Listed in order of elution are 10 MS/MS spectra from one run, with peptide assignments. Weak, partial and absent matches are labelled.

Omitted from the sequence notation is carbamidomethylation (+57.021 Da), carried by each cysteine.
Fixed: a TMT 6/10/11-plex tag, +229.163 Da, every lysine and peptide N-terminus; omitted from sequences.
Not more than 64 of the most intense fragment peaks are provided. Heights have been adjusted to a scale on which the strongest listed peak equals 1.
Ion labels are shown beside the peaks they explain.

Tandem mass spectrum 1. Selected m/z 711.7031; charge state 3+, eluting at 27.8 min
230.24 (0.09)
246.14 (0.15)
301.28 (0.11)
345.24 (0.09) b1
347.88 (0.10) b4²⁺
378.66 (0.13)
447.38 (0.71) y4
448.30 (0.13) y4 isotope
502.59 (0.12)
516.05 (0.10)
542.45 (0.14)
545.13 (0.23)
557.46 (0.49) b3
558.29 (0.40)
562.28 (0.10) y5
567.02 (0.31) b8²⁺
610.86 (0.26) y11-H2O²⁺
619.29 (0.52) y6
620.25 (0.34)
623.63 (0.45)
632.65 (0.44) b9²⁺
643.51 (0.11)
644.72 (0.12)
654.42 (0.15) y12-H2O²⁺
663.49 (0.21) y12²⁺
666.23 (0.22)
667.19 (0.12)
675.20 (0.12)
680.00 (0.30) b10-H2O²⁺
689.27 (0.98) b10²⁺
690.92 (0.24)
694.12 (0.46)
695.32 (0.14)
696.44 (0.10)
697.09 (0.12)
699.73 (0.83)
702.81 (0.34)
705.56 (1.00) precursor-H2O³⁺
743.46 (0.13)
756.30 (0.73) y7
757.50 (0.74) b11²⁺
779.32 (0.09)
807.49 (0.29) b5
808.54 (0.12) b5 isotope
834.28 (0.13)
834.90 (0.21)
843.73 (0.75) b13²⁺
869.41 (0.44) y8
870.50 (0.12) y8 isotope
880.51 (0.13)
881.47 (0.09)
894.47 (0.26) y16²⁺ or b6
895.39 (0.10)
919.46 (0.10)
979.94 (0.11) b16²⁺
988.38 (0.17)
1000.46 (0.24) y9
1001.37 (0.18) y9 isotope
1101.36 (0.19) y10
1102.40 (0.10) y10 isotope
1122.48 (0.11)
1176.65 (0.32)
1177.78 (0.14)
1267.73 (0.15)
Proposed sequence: DLVHLSHTMLHGDGTNR isolated at M+1 (0.99)

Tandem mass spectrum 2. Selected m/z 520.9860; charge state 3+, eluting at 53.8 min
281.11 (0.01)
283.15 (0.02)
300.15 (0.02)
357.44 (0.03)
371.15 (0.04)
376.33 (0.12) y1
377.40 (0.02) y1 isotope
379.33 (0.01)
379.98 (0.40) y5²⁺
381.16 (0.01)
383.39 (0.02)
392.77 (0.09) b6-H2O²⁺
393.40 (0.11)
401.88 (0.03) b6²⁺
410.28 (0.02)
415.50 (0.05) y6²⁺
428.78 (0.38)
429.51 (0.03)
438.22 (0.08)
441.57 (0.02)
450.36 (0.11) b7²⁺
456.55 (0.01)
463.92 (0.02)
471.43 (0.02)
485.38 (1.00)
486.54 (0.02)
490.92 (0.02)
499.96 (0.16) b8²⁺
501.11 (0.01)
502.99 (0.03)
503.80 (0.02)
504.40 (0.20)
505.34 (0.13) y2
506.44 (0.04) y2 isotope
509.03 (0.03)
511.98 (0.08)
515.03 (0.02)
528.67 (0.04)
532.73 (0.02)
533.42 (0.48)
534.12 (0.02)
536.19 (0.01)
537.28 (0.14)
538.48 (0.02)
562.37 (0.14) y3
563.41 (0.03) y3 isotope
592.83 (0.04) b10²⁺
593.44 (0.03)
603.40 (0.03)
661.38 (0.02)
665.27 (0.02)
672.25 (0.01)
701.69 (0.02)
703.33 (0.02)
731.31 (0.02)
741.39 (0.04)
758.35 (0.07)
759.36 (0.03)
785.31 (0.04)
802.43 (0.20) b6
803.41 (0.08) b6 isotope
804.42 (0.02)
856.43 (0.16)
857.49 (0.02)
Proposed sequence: LSSLTAPVGEK isolated at M+1 (0.99)

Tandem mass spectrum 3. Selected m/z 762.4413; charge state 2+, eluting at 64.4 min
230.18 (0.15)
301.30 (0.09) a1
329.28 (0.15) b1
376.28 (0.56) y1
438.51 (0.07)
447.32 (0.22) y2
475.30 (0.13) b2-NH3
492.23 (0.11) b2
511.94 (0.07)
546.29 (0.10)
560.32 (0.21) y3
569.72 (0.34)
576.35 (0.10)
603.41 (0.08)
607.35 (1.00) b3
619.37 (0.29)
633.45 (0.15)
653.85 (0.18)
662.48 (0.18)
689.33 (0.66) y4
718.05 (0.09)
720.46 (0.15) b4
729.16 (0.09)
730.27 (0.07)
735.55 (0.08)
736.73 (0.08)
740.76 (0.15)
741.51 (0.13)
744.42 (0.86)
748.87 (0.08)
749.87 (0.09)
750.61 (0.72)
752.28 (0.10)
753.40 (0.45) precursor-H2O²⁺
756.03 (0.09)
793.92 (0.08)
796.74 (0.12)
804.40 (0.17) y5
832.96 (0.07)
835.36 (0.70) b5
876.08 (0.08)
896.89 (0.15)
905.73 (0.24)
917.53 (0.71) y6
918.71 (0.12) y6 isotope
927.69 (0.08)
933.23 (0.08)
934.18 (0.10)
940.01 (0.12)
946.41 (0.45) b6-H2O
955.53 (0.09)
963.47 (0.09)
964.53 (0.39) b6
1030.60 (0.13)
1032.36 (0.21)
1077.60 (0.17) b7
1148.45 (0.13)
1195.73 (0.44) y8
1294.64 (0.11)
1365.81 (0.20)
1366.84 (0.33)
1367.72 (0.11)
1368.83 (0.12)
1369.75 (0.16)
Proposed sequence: VYDLN(deam)EIAK (0.99)

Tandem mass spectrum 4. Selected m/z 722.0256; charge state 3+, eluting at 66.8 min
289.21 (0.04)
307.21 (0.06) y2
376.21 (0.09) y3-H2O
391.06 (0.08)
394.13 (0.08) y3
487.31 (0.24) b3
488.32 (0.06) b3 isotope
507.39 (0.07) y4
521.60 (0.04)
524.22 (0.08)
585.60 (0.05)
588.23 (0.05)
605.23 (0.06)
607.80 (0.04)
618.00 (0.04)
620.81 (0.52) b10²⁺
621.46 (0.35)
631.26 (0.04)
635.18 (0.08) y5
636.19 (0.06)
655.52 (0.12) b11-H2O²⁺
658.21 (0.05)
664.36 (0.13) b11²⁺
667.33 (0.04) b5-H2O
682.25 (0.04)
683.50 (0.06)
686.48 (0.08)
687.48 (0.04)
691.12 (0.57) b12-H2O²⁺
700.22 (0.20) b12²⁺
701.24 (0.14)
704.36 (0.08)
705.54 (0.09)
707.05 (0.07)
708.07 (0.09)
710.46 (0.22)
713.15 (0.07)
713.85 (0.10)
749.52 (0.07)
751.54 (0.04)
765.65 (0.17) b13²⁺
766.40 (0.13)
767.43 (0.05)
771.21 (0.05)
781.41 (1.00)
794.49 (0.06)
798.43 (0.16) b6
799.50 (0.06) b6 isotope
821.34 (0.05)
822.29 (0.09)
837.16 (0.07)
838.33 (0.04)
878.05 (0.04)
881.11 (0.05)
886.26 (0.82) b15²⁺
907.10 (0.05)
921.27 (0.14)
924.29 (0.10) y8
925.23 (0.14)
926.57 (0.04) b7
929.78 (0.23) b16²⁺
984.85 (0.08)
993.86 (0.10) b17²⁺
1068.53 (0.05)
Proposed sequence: ASVPTIQDQASAMQLSQC (0.90)

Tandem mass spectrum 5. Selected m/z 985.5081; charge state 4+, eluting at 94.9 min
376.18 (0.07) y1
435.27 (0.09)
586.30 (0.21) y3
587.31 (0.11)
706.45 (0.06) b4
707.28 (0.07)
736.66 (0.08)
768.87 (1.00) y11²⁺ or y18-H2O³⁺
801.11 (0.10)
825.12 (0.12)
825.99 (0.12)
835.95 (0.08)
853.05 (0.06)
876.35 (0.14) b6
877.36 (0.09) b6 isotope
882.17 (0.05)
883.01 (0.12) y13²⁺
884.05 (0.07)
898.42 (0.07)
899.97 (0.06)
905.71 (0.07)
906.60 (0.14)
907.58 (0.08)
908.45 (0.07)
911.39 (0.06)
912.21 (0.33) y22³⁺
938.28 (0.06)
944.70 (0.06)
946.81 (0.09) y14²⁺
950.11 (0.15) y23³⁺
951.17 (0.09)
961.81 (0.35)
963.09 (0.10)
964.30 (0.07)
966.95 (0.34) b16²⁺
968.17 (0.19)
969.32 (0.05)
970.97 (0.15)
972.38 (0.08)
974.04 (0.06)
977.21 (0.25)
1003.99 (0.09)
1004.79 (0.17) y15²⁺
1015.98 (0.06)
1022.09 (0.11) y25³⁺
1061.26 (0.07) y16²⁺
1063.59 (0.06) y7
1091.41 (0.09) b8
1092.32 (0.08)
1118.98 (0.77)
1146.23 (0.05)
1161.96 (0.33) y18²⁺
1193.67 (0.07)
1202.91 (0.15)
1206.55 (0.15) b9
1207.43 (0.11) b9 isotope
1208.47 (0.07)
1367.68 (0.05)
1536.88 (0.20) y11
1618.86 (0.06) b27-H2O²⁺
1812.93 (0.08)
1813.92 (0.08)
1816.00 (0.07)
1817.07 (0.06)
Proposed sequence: GQYQGLSQDPNSLSNLDQDLPN(deam)NM(ox)IHQVPIK (0.30); or GQYQGLSQDPNSLSNLDQDLPNN(deam)M(ox)IHQVPIK (0.30); or GQYQGLSQDPNSLSN(deam)LDQDLPNNM(ox)IHQVPIK (0.10); or GQYQGLSQDPN(deam)SLSNLDQDLPNNM(ox)IHQVPIK (0.10)
Too few site-determining ions to place the modification firmly.

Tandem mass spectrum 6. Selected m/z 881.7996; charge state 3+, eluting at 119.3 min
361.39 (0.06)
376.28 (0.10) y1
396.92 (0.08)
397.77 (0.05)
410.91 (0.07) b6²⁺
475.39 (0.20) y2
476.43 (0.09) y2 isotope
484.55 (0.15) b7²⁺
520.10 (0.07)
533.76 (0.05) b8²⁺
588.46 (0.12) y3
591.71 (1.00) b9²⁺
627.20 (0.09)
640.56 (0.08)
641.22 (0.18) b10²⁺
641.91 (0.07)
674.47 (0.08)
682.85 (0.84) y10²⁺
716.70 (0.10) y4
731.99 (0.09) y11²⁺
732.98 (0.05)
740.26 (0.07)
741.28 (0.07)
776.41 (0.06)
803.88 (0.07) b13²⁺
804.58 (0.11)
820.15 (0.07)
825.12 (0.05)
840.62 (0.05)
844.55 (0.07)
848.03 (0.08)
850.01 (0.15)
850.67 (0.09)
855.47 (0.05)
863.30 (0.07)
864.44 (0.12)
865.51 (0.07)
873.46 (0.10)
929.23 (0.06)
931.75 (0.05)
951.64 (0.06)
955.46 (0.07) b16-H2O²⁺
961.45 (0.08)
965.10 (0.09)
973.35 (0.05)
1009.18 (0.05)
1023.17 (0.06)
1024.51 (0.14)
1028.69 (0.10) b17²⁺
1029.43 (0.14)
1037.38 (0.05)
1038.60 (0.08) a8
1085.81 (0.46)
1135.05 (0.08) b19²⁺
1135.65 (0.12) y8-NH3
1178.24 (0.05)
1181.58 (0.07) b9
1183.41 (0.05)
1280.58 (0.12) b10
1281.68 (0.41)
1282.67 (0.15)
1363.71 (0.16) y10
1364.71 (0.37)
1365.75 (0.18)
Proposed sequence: D(-h2o)HGDLAFVDVPNDSSFQIVK (0.40); or DHGD(-h2o)LAFVDVPNDSSFQIVK (0.40)
Too few site-determining ions to place the modification firmly.

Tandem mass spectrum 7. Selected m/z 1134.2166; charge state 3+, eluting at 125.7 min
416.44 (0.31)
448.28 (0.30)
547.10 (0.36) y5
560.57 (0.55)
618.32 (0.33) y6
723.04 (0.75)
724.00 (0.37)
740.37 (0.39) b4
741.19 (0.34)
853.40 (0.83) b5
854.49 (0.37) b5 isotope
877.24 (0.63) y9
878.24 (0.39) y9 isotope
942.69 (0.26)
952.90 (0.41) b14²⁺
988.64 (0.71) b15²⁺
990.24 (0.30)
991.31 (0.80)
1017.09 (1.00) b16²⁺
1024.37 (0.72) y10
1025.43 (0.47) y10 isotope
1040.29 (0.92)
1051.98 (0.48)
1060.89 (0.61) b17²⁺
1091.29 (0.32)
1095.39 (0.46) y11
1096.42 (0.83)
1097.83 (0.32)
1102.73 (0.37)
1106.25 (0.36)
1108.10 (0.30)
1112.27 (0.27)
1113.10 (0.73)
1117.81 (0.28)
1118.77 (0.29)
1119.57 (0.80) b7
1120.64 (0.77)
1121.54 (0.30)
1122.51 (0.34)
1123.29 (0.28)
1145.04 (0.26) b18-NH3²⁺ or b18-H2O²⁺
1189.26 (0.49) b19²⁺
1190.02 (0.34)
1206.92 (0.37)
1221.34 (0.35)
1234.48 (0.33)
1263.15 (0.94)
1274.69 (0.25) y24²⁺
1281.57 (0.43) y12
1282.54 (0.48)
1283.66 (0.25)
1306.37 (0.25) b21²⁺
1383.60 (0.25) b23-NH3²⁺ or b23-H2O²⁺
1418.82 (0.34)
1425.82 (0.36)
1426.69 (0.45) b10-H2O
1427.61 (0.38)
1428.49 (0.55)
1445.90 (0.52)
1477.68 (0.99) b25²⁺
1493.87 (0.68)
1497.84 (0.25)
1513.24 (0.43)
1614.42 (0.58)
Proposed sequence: WPNLIHEPLDQGN(deam)CAGSWAFSTAAVASDR (0.50); or WPNLIHEPLDQ(deam)GNCAGSWAFSTAAVASDR (0.25); or WPN(deam)LIHEPLDQGNCAGSWAFSTAAVASDR (0.10)
Too few site-determining ions to place the modification firmly.

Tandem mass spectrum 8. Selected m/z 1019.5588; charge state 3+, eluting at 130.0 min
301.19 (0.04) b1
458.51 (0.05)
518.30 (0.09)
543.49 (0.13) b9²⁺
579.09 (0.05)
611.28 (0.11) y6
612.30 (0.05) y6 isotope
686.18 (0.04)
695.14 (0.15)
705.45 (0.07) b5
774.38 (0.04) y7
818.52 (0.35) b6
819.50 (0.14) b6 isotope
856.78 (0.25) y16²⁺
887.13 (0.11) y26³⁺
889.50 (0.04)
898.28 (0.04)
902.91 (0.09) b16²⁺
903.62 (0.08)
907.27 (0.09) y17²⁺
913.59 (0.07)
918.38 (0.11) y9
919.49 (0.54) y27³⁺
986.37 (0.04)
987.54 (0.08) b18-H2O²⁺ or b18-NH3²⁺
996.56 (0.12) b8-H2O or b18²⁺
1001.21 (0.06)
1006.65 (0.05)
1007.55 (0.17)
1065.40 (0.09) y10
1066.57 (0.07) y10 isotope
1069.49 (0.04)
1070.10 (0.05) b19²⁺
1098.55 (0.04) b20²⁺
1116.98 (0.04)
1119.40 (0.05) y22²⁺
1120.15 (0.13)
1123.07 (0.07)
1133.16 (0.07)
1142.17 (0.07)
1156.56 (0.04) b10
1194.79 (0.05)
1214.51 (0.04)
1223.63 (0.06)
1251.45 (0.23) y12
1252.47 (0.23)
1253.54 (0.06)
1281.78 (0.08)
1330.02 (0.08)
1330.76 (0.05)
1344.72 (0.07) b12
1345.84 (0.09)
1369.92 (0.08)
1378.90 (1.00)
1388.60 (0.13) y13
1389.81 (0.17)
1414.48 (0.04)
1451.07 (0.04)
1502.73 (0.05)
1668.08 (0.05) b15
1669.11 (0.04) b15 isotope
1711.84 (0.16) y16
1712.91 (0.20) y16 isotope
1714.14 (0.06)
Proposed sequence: APPPLLPVAASTPILHGEFGSYPANGPR isolated at M+1 (0.85); or APPPLLPVAASTPILHGEFGSYPAN(deam)GPR (0.10)
The extra dalton could be deamidation or an isotope peak.

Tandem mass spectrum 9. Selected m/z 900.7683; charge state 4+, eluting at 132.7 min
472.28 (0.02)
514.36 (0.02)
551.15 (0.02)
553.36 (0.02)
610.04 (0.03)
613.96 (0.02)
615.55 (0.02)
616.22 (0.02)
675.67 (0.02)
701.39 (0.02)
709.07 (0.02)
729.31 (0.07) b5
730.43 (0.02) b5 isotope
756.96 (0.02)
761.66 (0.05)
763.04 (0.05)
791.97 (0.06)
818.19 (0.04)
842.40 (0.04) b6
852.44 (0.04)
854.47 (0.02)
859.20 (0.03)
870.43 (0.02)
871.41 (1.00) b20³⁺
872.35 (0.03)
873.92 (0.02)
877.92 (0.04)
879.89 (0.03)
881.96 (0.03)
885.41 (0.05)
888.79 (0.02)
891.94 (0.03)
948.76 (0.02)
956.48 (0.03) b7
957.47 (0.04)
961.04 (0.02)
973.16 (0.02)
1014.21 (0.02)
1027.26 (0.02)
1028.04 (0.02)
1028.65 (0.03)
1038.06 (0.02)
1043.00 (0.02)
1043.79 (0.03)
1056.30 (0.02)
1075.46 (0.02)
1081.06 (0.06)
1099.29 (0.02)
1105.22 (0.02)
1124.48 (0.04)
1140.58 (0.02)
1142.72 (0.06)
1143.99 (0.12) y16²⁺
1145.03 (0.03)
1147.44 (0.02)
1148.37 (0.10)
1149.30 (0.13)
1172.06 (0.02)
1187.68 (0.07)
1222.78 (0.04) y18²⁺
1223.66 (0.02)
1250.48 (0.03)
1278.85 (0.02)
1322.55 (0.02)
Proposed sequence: EISGIINAQASPKEECALEIIKGTALR isolated at M+1 (0.98)

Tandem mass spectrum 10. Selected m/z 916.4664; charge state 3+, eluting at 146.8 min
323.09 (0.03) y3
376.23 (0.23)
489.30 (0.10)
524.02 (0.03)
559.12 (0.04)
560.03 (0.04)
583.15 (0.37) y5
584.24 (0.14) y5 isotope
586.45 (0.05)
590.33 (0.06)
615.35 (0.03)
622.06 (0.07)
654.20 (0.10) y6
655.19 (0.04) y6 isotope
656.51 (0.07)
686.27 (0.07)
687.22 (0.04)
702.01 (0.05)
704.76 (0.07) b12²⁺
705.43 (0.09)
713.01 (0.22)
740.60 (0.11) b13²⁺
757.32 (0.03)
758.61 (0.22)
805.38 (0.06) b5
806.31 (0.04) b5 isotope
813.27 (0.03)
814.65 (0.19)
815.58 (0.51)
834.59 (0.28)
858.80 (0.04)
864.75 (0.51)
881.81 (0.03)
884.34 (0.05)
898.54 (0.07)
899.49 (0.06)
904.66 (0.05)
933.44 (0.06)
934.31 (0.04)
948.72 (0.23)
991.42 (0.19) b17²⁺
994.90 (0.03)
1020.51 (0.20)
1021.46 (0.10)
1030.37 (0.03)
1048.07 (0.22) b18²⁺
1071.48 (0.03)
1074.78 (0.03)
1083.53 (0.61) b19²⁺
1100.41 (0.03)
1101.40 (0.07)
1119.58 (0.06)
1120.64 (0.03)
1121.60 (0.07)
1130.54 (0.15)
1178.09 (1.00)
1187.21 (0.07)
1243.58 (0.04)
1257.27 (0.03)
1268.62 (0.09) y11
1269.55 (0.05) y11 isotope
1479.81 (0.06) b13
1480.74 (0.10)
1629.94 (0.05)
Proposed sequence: YTIVVSATASDAAPLQYLAPYSGC (0.60)

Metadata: Taxonomy: Mus musculus. Liver lysed in urea/EPPS, reduced, alkylated, Lys-C/trypsin digested, TMT11plex labelled with pooled reference channel, basic pH reversed-phase fractionation (12 of 24 fractions), nanoLC on Accucore C18, Orbitrap Fusion Lumos SPS-MS3. Sample conditions: material: liver; strain: Collaborative Cross inbred strains (mixed); mixed: 10 Collaborative Cross mice of both sexes plus pooled reference channel. Proteins were proteolysed with trypsin. Data were collected with CID fragmentation on Orbitrap Fusion Lumos. Fragment m/z values are accurate only to about 0.5.